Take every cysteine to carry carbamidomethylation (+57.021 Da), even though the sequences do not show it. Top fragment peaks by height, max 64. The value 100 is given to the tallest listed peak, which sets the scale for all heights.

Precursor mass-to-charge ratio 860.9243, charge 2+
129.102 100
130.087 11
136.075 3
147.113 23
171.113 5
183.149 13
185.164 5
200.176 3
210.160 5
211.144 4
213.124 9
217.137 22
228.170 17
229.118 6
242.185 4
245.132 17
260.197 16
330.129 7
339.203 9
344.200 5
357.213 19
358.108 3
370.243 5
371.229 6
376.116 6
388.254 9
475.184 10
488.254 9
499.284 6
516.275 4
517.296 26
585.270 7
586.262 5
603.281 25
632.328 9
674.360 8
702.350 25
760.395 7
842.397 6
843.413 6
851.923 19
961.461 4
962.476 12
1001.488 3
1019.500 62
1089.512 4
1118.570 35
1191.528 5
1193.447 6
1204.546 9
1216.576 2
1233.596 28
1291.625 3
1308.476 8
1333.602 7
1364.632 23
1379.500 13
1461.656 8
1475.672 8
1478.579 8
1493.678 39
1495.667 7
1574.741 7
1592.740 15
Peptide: KVEMDVGTTQDEQLK
P(correct): 99%
PTMs: none
Molecular formula: C71H121N19O28S
Calculated mass: 1719.8349 Da
Mass error: -0.5 ppm
Share of listed intensity explained: 82%
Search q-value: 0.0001
Taxon: Giardia intestinalis
Observed mass: 1719.834 Da
Order taken from the database: none
Fragment annotation: 129.102 y1-H2O+, 130.087 y1-NH3+, 147.113 y1+, 200.176 a2+, 210.160 b2-H2O+, 211.144 b2-NH3+, 228.170 b2+, 229.118 internal-VE, 242.185 y2-H2O+, 260.197 y2+, 339.203 b3-H2O+, 357.213 b3+, 358.108 internal-EMD-H2O, 370.243 y3-H2O+, 371.229 y3-NH3+, 376.116 internal-EMD, 388.254 y3+, 475.184 internal-VEMD, 488.254 b4+, 499.284 y4-H2O+, 517.296 y4+, 585.270 b5-H2O+, 586.262 b5-NH3+, 603.281 b5+, 632.328 y5+, 702.350 b6+, 760.395 y6+, 842.397 b8-H2O+, 843.413 y7-H2O+, 851.923 p-H2O++, 961.461 b9+, 962.476 y8+, 1001.488 y9-H2O+, 1019.500 y9+, 1089.512 b10+, 1118.570 y10+, 1204.546 b11+, 1216.576 y11-NH3+, 1233.596 y11+, 1333.602 b12+, 1364.632 y12+, 1461.656 b13+, 1475.672 y13-H2O+, 1493.678 y13+, 1574.741 b14+, 1592.740 y14+

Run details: The sample is from Giardia lamblia ATCC 50803. The sample: material: trophozoite cells; medium: TYI-S-33; strain: WB-C6; genotype: parental, metronidazole sensitive. The sample was digested using trypsin. Fragment spectra were generated by HCD and measured on Q Exactive Plus.